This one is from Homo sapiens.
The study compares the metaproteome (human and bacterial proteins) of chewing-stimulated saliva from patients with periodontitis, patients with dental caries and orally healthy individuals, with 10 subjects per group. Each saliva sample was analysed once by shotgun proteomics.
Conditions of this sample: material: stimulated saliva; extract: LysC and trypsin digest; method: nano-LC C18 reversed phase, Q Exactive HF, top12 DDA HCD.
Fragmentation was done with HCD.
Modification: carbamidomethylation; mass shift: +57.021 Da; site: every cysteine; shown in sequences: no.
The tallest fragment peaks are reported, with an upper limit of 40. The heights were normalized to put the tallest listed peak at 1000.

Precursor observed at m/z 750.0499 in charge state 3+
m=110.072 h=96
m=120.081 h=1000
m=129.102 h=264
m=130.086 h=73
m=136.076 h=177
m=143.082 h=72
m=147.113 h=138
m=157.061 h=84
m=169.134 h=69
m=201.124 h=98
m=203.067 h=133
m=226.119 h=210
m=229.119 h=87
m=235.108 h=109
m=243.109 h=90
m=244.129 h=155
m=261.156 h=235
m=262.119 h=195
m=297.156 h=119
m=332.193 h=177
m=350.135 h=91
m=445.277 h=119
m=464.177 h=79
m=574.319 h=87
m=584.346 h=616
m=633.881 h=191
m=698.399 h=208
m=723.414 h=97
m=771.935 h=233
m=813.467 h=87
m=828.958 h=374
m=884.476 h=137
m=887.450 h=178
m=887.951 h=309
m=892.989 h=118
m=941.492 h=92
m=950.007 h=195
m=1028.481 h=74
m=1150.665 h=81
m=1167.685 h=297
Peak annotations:
| m/z | ion |
|---|---|
| 147.113 | y1 |
| 261.156 | y2 |
| 332.193 | y3 |
| 445.277 | y4 |
| 574.319 | y5 |
| 1167.685 | y10 |
| 584.346 | y10(2+) |
| 633.881 | y11(2+) |
| 698.399 | y12(2+) |
| 771.935 | y13(2+) |
| 828.958 | y14(2+) |
| 892.989 | y15(2+) |
| 950.007 | y16(2+) |
| 203.067 | b2 |
| 350.135 | b3 |
| 464.177 | b4 |
| 129.102 | y1-18 |
| 130.086 | y1-17 |
| 244.129 | y2-17 |
| 1150.665 | y10-17 |
| 884.476 | y15-17(2+) |
| 941.492 | y16-17(2+) |
| 201.124 | internal EV-28 |
| 229.119 | internal EV |
| 243.109 | internal NQ |
| 262.119 | internal FN |
| 723.414 | internal PNRIIE |
| 120.081 | imm. F |
Top candidate: SDFNQNFEVPNRIIEIANK
Match probability: 0.99
Not ruled out: none
Molecular formula: C99H154N28O32; Matched intensity: 78%; Bond coverage: 13 of 18; Protein match: Myeloid cell nuclear differentiation antigen (MNDA, P41218); Taxon: Homo sapiens